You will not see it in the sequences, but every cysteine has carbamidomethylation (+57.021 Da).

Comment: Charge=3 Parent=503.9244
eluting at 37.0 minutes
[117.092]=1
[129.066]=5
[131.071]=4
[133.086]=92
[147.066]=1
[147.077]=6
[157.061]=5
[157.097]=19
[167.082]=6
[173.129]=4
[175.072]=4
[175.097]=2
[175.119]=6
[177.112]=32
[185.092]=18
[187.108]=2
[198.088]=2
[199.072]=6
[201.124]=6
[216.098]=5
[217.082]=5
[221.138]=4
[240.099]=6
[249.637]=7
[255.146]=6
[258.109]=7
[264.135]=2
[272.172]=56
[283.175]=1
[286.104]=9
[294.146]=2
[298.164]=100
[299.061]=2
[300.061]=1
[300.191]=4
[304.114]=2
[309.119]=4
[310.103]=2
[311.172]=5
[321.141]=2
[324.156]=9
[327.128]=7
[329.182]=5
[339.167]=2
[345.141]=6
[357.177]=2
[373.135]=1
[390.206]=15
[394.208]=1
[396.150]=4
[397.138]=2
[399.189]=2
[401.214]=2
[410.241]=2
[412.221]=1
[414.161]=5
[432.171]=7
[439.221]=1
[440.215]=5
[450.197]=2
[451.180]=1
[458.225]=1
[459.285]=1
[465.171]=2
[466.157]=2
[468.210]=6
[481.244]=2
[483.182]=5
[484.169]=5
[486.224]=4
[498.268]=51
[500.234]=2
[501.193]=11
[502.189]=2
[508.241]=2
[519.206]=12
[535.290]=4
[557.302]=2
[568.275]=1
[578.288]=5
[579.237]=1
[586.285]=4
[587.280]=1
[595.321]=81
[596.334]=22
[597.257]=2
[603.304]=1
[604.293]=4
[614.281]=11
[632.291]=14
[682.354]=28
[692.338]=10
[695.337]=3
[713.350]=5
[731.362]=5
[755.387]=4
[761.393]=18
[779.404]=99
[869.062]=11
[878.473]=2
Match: SSEQSLVPSPPEPR, probability 0.99
PTMs: none | Monoisotopic mass: 1508.7471 Da | Intensity explained: 71% | Cleavages seen: 12 of 13 | Protein match: Evolutionarily conserved signaling intermediate in Toll pathway, mitochondrial (ECSIT, Q9BQ95) | Residues: 49-62 | Organism: Homo sapiens | Precursor neutral mass: 1508.751 Da
Explained peaks:
m/z 147.077: a2
m/z 157.061: b2-H2O
m/z 157.097: int PS-CO
m/z 167.082: int PS-H2O
m/z 173.129: int SL-CO
m/z 175.072: b2
m/z 175.119: y1
m/z 185.092: int PS
m/z 198.088: int QS-H2O
m/z 199.072: int SE-H2O
m/z 201.124: int SL
m/z 216.098: int QS
m/z 217.082: int SE
m/z 240.099: int EQ-H2O
m/z 249.637: y4^2+
m/z 255.146: y2-NH3
m/z 258.109: int EQ
m/z 272.172: y2
m/z 286.104: b3-H2O
m/z 298.164: y5^2+
m/z 300.191: int SLV
m/z 304.114: b3
m/z 311.172: int QSL-H2O
m/z 324.156: int PPE
m/z 327.128: int SEQ-H2O
m/z 329.182: int QSL
m/z 345.141: int SEQ
m/z 390.206: y7^2+
m/z 401.214: y3
m/z 414.161: b4-H2O
m/z 432.171: b4
m/z 458.225: int EQSL
m/z 481.244: y4-NH3
m/z 498.268: y4
m/z 501.193: b5-H2O
m/z 508.241: int PSPPE
m/z 519.206: b5
m/z 578.288: y5-NH3
m/z 595.321: y5
m/z 604.293: a6
m/z 614.281: b6-H2O
m/z 632.291: b6
m/z 682.354: y6
m/z 713.350: b7-H2O
m/z 731.362: b7
m/z 761.393: y7-H2O
m/z 779.404: y7
m/z 878.473: y8

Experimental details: Sample source (organism): Homo sapiens. The fragments were produced by HCD.